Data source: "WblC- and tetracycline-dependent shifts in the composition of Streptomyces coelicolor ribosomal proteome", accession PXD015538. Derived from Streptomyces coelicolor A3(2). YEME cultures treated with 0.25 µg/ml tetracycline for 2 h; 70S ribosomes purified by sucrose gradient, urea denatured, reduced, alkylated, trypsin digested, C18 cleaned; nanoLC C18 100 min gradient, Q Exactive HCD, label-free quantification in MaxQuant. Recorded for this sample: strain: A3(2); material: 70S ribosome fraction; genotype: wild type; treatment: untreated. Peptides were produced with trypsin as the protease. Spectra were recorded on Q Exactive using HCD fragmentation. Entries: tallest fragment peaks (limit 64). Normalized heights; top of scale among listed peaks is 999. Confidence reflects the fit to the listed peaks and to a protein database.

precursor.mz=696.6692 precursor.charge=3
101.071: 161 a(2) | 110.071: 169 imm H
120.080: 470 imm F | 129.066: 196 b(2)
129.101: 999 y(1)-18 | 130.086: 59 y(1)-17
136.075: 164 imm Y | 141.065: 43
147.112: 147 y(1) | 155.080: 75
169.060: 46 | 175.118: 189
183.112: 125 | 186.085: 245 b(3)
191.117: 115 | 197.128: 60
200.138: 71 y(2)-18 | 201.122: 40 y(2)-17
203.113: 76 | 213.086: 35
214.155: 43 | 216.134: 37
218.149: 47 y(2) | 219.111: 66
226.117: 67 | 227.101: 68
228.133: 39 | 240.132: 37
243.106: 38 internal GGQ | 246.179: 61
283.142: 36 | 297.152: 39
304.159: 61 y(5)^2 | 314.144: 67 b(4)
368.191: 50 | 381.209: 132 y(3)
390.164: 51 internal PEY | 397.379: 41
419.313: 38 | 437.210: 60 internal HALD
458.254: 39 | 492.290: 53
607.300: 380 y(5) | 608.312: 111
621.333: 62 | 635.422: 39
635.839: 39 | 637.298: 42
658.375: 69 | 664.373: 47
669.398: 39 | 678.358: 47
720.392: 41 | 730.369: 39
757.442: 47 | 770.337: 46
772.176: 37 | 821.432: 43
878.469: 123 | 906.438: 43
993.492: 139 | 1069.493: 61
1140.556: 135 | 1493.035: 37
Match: AGGQVAFVDAEHALDPEYAK
Confidence: 0.90
Modified residues: none | Mass error: -4.9 ppm | From protein: Protein RecA (recA, O50487) | Residues: 86-105 | Observed mass: 2086.986 Da
Likely also present: LAKETSTSKFDGTVEVAFR (3+), giving 175.12 y(1); 492.29 y(4); 621.33 y(5); 878.47 y(8); 993.49 y(9); 1140.56 y(10)